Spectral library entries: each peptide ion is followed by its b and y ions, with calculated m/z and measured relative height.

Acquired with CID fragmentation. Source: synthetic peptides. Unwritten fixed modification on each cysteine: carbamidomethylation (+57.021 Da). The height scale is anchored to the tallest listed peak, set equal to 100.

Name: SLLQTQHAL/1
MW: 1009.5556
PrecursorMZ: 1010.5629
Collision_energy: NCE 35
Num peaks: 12
314.207 1 b3
340.198 8 y3
442.266 2 b4
468.257 3 y4
543.314 3 b5
569.304 8 y5
671.372 5 b6
697.363 5 y6
808.431 46 b7
810.447 12 y7
879.468 100 b8
923.531 1 y8

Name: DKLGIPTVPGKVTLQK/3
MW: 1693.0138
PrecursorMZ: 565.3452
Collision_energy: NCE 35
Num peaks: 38
179.110 1 b3^2+
244.129 11 b2
245.155 1 y4^2+
264.163 1 b5^2+
275.171 1 y2
312.689 2 b6^2+
357.213 12 b3
363.213 1 b7^2+
387.248 1 y7^2+
388.255 1 y3
412.747 3 b8^2+
414.235 2 b4
435.774 58 y8^2+
461.274 1 b9^2+
485.308 4 y9^2+
489.303 4 y4
527.319 72 b5
535.832 2 y10^2+
553.832 13 b11^2+
584.358 61 y11^2+
588.372 6 y5
603.366 1 b12^2+
624.372 1 b6
640.900 10 y12^2+
669.411 100 y13^2+
710.432 2 b14^2+
716.466 3 y6
725.953 75 y14^2+
773.488 6 y7
774.461 5 b15^2+
824.488 20 b8
870.541 53 y8
969.609 2 y9
978.562 1 b10
1070.657 1 y10
1106.657 1 b11
1167.710 2 y11
1306.773 1 b13

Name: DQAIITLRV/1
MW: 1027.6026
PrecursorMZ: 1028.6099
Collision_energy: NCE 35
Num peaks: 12
315.130 2 b3
387.271 1 y3
428.214 2 b4
488.319 1 y4
541.298 2 b5
601.403 1 y5
642.346 1 b6
714.487 1 y6
755.430 1 b7
785.524 2 y7
911.531 11 b8
913.583 100 y8

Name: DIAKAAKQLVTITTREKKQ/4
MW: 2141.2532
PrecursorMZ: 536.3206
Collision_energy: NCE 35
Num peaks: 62
178.108 1 y4^3+
202.137 5 y3^2+
229.118 17 b2
230.142 2 y5^3+
233.478 1 b7^3+
250.147 1 b5^2+
275.171 7 y2
276.164 4 b8^3+
297.507 1 y7^3+
300.155 9 b3
335.201 1 y8^3+
349.713 1 b7^2+
368.884 1 y9^3+
380.564 1 b11^3+
395.233 3 y6^2+
401.907 4 y10^3+
403.266 8 y3
413.743 13 b8^2+
418.259 2 b12^3+
428.250 9 b4
445.756 11 y7^2+
470.285 32 b9^2+
482.288 12 y12^3+
485.624 9 b14^3+
499.287 24 b5
502.298 17 y8^2+
519.819 21 b10^2+
524.986 24 y13^3+
537.658 1 b15^3+
548.665 4 y14^3+
552.822 51 y9^2+
570.325 26 b6
570.343 26 b11^2+
572.344 24 y15^3+
580.672 16 b16^3+
602.356 83 y10^2+
623.370 22 b17^3+
638.721 95 y17^3+
658.898 100 y11^2+
676.416 4 y18^3+
677.409 4 b13^2+
688.410 10 y5
698.420 42 b7
722.928 33 y12^2+
786.975 5 y13^2+
789.458 4 y6
822.494 3 y14^2+
826.478 3 b8
858.012 8 y15^2+
870.504 2 b16^2+
890.505 7 y7
922.060 1 y16^2+
934.552 3 b17^2+
939.562 1 b9
957.578 1 y17^2+
1003.589 2 y8
1038.631 1 b10
1104.637 2 y9
1139.678 1 b11
1203.706 1 y10
1316.790 1 y11
1444.848 1 y12